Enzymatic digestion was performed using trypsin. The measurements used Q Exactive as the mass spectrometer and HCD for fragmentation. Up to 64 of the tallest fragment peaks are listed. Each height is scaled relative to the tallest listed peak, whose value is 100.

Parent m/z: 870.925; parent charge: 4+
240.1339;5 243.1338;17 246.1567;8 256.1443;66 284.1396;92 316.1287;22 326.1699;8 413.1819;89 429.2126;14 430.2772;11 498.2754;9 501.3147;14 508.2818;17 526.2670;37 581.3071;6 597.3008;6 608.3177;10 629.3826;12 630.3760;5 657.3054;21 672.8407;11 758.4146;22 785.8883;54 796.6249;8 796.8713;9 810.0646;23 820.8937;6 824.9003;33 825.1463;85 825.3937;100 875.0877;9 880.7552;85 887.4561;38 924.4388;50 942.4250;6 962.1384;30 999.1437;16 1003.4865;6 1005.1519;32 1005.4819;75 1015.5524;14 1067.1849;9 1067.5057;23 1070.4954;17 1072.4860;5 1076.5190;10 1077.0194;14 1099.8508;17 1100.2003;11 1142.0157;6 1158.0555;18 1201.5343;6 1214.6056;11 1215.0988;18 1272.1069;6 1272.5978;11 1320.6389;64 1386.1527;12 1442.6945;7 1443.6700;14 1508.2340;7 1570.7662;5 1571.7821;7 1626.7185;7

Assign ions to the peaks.
- 825.3937: y27^4 iso2
- 284.1396: internal PW
- 413.1819: internal PWE
- 825.1463: y27^4 iso1
- 880.7552: y22^3
- 1005.4819: y25^3 iso1
- 256.1443: internal PW-CO
- 1320.6389: y22^2
- 785.8883: y14^2
- 924.4388: y23^3
- 887.4561: y8
- 526.2670: internal LPWE
- 824.9003: y27^4
- 1005.1519: y25^3
- 962.1384: y24^3
- 810.0646: y20^3
- 1067.5057: y18-H2O^2
- 758.4146: y7
- 316.1287: internal WE
- 657.3054: internal PWEIM
- 1215.0988: y20^2 iso1
- 1158.0555: y19^2
- 508.2818: y9^2
- 243.1338: internal EI
- 429.2126: internal WEI
- 1015.5524: y9
- 501.3147: y5
- 1077.0194: y18^2 iso1
- 1386.1527: y23^2
- 629.3826: y6
- 672.8407: y12^2
- 1272.5978: y21^2 iso1
- 430.2772: y4
- 1214.6056: y20^2
- 608.3177: y11^2
- 1076.5190: y18^2
- 1067.1849: y26^3
- 326.1699: internal PDL
- 246.1567: y2
- 1442.6945: y24^2
- 1571.7821: y14 iso1
- 597.3008: b5
- 1272.1069: y21^2
- 1570.7662: y14

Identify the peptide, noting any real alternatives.
ALPWEIMPDLYFYRDPEEAEKEEQAALAR
Conf.: 0.99